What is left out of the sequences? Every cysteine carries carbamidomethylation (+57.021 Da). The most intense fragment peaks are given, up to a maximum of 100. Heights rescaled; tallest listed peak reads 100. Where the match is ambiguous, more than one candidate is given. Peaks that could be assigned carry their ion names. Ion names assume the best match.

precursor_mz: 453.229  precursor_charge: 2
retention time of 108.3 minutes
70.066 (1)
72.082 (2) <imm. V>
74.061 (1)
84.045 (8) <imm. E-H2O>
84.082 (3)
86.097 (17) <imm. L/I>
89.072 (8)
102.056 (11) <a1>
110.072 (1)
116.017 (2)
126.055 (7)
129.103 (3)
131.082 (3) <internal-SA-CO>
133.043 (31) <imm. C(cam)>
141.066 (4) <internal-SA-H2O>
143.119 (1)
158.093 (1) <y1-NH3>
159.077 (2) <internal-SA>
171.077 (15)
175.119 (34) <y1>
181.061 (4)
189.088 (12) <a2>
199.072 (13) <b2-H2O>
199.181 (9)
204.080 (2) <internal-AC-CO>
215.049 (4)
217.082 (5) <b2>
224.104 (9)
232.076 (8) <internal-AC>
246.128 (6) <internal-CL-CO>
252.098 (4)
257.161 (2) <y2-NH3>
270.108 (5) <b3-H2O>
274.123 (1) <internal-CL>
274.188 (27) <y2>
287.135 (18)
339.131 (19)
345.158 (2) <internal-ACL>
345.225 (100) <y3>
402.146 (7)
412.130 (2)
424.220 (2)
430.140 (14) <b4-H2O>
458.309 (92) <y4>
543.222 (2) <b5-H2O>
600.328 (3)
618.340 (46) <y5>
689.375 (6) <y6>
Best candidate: ESACLAVR
Certainty: 0.99
Modified residues: only the fixed ones | Monoisotopic mass: 904.4437 Da | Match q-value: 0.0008 | Protein match: Cytosol aminopeptidase (pepA, O25294) | Residues: 72-79 | Species: Helicobacter pylori | Observed mass: 904.443 Da | Order not fixed by the main ion series: E1-S2

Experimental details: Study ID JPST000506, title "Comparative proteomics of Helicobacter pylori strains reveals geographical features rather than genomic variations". The sample: organism: Helicobacter pylori. Enzymatic digestion was performed using trypsin.